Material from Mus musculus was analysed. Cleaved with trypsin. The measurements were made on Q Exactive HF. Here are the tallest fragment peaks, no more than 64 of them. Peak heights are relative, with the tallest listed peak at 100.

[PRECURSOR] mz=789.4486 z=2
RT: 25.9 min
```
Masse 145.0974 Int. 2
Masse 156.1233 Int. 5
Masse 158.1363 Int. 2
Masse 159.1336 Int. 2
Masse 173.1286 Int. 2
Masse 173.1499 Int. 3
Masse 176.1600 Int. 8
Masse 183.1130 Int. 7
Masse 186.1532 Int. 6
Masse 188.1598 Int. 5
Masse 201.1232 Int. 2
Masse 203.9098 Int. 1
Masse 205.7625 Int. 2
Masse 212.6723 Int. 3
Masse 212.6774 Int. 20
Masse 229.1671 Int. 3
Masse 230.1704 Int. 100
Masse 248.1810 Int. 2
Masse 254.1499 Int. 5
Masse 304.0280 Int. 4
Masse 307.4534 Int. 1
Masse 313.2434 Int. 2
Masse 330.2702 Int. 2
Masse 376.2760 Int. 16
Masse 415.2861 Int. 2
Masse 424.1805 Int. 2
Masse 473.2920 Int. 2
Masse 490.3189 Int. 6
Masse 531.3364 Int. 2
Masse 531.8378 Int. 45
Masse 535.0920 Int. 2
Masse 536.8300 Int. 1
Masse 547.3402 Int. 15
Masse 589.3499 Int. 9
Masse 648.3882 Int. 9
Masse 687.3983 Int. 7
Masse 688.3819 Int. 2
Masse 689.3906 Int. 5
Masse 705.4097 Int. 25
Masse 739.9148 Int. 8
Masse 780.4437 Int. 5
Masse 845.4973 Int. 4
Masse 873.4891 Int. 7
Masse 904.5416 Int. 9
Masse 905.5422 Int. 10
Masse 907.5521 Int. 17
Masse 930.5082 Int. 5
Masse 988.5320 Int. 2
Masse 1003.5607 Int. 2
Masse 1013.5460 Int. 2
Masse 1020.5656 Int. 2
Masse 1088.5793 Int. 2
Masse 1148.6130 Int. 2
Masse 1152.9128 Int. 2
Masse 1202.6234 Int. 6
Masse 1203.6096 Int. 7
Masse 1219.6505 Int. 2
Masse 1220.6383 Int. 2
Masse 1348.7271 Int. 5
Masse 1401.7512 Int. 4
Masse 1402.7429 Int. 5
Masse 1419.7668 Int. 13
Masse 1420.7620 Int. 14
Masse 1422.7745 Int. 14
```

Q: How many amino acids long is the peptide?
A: 11 residues long.

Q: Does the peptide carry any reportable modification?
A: Yes. What should be reported: a TMT 6/10/11-plex tag on K6 and a TMT 6/10/11-plex tag on K11.

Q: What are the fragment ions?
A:
  376.2760 y1
  490.3189 y2
  547.3402 y3
  648.3882 y4
  705.4097 y5
  531.8378 y6++
  589.3499 y7++
  689.3906 y9++
  739.9148 y10++
  201.1232 b2
  873.4891 b6
  930.5082 b7
  1088.5793 b9
  1202.6234 b10
  473.2920 y2-NH3
  687.3983 y5-H2O
  688.3819 y5-NH3
  183.1130 b2-H2O
  254.1499 b3-H2O
  1013.5460 b8-H2O
  173.1286 a2
  845.4973 a6
  780.4437 p-H2O++
  230.1704 tag ion

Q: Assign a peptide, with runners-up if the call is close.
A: VTAEDK(tmt)GTGNK(tmt)
ID confidence: 0.99